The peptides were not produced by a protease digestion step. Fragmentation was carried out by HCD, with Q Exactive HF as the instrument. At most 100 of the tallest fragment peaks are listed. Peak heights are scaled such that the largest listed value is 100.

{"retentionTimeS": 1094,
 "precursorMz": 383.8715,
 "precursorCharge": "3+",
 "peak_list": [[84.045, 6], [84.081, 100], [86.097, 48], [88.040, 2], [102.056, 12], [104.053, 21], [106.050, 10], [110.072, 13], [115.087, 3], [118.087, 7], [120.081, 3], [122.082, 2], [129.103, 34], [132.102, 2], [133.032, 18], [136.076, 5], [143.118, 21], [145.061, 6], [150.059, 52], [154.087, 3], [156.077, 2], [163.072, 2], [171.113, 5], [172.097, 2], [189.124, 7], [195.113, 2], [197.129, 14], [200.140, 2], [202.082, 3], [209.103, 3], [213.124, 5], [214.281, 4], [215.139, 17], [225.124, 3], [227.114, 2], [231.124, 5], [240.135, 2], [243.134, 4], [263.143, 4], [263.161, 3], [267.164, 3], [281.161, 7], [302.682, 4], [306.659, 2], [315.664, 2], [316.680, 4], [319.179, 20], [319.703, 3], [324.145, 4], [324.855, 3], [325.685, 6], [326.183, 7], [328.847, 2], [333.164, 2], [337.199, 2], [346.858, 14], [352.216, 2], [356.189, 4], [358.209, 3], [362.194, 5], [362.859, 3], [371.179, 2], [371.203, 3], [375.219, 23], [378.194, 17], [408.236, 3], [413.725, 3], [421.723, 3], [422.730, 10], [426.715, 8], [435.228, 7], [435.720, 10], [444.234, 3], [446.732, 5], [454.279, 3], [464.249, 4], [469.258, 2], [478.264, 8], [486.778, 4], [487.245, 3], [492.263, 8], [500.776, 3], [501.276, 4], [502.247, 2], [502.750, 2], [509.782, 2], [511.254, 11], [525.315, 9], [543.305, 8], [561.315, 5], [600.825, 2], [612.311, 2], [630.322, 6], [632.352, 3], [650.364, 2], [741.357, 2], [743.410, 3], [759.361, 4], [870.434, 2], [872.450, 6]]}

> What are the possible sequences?
KESREKELM
Posterior probability: 98%

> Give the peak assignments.
- imm(E-H2O), 84.045
- imm(K-NH3), 84.081
- imm(L/I), 86.097
- imm(E), 102.056
- imm(M), 104.053
- y1, 150.059
- b2-H2O, 240.135
- y2, 263.143
- b5-H2O 2+, 306.659
- b5 2+, 315.664
- b6-NH3 2+, 371.203
- prec-NH3 3+, 378.194
- b7-H2O 2+, 435.228
- b7-NH3 2+, 435.720
- b7 2+, 444.234
- y7 2+, 446.732
- b8-NH3 2+, 492.263
- b8 2+, 500.776
- b4, 501.276
- y8-H2O 2+, 502.247
- y8-H2O 2+ isotope, 502.750
- y8 2+, 511.254
- b5-H2O, 612.311
- b5, 630.322
- b7-NH3, 870.434

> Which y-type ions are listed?
y1, y2, y7 and y8.